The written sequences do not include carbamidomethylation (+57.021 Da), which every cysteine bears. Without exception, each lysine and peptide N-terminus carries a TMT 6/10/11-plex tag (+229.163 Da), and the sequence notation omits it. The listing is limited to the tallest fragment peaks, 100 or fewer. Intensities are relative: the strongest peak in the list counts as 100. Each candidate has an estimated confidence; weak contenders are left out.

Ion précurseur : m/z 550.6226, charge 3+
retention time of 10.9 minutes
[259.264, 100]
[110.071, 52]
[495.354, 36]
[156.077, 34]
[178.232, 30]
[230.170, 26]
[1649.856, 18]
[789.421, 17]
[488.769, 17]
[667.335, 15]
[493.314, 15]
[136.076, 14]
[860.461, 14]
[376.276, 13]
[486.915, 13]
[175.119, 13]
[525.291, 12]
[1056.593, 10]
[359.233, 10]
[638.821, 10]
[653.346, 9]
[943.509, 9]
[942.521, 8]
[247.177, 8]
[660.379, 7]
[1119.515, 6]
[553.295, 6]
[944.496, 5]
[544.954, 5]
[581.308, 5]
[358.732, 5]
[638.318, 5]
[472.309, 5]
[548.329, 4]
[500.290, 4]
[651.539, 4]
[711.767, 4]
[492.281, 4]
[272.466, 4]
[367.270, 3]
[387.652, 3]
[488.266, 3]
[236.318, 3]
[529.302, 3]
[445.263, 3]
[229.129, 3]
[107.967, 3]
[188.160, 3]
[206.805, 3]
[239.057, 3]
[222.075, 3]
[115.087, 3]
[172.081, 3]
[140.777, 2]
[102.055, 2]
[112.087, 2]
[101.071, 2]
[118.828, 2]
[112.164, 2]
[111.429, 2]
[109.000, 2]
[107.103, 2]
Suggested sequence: STLEEAHQHAAAR
Confidence in the match: firm
Modifications: only the fixed ones
Elemental formula: C66[13C]4H113N22[15N]O23
Intensity explained: 32%
Bonds covered: 8 of 12
Source protein: Competence protein (B4122_0646, A0A162UV71)
Position in protein: 29-41
Order not fixed by the main ion series: S1-L3, H9-A10
Marked peaks:
175.119: y_1
525.291: y_5
653.346: y_6
1119.515: y_10
660.379: b_4
789.421: b_5
860.461: b_6
667.335: b_10²⁺
229.129: y_2-NH3
544.954: precursor-NH3³⁺
1649.856: precursor
101.071: Q immonium
102.055: E immonium
110.071: H immonium
112.087: R-NH3 immonium
230.170: intact tag

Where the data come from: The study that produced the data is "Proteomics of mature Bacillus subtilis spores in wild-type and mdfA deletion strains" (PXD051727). The sample analysed here came from Bacillus subtilis PY79. Sample conditions: strain: PY79; material: mature spores; extract: high pH reversed-phase peptide fraction; fraction: 2. Proteins were proteolysed with trypsin. Run on Orbitrap Fusion.